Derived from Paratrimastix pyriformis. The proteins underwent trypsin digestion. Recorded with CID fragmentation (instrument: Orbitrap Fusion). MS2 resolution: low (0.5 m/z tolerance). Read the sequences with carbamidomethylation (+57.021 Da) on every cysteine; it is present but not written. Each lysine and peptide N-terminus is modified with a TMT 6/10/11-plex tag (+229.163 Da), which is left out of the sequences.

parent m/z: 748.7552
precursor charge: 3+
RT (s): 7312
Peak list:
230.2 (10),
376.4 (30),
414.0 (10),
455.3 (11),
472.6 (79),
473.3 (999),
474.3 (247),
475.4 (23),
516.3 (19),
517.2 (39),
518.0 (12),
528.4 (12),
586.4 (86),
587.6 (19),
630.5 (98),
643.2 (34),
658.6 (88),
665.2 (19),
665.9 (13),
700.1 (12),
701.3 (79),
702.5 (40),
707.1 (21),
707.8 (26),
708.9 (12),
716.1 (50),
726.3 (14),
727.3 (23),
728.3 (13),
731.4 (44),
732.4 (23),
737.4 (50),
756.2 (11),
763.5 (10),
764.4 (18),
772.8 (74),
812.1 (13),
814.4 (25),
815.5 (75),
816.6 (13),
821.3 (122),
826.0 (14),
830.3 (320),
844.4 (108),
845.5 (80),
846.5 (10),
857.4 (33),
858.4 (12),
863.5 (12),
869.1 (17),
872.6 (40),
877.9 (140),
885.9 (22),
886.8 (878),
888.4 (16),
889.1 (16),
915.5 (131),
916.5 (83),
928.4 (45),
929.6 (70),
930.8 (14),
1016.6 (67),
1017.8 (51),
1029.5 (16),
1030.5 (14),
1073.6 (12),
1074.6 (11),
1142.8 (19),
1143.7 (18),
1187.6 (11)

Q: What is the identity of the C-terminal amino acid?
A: That is lysine (K).

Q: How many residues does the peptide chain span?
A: Peptide length = 17 residues.

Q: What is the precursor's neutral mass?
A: The neutral mass is 2243.244 Da, from (m/z − 1.00728) × 3.

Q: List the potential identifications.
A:
1. DTALTLATGNQDLDIPK | 99%

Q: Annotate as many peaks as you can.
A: 376.4 y1; 473.3 y2; 474.3 y2 M+1; 517.2 b3; 518.0 b3 M+1; 586.4 y3; 587.6 y3 M+1; 630.5 b4; 658.6 b11^2+; 707.1 b12-H2O^2+; 716.1 b12^2+; 731.4 b5; 732.4 b5 M+1; 821.3 b14-H2O^2+ or b14-NH3^2+; 830.3 b14^2+; 844.4 b6; 877.9 b15-H2O^2+ or b15-NH3^2+; 886.8 b15^2+; 915.5 b7; 916.5 b7 M+1; 929.6 y6; 930.8 y6 M+1; 1016.6 b8; 1017.8 b8 M+1; 1073.6 b9; 1074.6 b9 M+1

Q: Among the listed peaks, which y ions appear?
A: y1, y2, y3 and y6.

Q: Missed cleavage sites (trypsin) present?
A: The peptide contains none.